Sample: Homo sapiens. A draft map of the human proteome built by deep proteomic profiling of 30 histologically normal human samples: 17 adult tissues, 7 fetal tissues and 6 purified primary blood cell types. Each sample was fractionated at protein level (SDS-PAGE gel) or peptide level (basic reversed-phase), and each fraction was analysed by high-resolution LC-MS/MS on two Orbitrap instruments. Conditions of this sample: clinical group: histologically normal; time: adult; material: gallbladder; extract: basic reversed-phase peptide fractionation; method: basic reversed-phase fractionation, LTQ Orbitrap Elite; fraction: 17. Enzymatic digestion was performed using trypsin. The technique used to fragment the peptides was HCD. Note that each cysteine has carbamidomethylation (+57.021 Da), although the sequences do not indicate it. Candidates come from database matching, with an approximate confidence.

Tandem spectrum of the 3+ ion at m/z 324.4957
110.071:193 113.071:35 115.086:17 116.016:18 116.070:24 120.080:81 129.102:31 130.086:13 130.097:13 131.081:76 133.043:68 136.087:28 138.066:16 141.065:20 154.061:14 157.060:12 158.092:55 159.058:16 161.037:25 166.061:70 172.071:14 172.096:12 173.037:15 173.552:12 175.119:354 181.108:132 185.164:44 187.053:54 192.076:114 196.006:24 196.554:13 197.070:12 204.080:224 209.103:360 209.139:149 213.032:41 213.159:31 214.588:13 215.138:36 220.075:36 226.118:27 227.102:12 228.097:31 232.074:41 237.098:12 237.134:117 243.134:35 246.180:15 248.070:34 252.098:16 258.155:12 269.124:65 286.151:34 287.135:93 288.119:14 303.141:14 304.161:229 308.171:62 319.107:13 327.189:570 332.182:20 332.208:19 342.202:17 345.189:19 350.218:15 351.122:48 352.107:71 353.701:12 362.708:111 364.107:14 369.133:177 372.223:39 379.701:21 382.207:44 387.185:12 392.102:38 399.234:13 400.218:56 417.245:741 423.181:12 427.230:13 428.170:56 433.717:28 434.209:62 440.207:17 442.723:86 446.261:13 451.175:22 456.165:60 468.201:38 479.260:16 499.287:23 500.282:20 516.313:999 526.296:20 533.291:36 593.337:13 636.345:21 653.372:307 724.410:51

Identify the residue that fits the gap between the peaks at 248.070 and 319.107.
The residue matching the gap of 71.037 is alanine (A), residue mass 71.037.

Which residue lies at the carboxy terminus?
R, arginine.

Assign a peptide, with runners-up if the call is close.
SCAHVLER (99%)

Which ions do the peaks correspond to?
y1+ at 175.119; y2+ at 304.161; y3+ at 417.245; y4+ at 516.313; y5+ at 653.372; y5++ at 327.189; y6+ at 724.410; y6++ at 362.708; y7++ at 442.723; b2+ at 248.070; b3+ at 319.107; b4+ at 456.165; y1-NH3+ at 158.092; y2-H2O+ at 286.151; y2-NH3+ at 287.135; y3-H2O+ at 399.234; y3-NH3+ at 400.218; y4-NH3+ at 499.287; y5-NH3+ at 636.345; y6-H2O++ at 353.701; y7-H2O++ at 433.717; y7-NH3++ at 434.209; a2+ at 220.075; a4+ at 428.170; int. AH-CO at 181.108; int. VL-CO at 185.164; int. CA-CO at 204.080; int. AH at 209.103; int. HV-CO at 209.139; int. VL at 213.159; int. LE-CO at 215.138; int. CA at 232.074; int. HV at 237.134; int. LE at 243.134; int. AHV at 308.171; int. VLE at 342.202; int. HVL at 350.218; int. CAH at 369.133; int. CAHV at 468.201; int. HVLE at 479.260; immonium H at 110.071; immonium C(cam) at 133.043

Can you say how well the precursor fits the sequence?
The expected m/z is 324.4958, making the error -0.2 ppm.